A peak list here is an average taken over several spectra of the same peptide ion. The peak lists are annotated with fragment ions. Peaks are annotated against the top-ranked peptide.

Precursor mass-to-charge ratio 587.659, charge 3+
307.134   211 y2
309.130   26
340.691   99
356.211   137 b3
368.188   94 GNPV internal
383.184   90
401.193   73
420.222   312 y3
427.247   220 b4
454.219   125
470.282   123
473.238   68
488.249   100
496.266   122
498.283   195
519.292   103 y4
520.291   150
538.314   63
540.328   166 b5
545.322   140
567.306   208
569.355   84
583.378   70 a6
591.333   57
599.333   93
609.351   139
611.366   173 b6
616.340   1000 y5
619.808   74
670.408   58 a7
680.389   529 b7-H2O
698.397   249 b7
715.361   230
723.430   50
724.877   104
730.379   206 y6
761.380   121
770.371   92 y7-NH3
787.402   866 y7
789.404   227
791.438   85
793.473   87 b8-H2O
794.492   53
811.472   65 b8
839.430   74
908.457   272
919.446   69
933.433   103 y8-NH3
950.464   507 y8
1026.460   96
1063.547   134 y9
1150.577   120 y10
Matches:
#1 IIEALASLYGNPVLC[Carbamidomethyl]K (prob. 99%)
Modified residues: carbamidomethylation on C15; Formula: C80H133N19O23S; Calculated monoisotopic mass: 1759.9542 Da; Share of listed intensity explained: 62%; Bond coverage: 12 of 15

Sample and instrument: The sample under study is from Zea mays. Fragmentation was carried out by CID.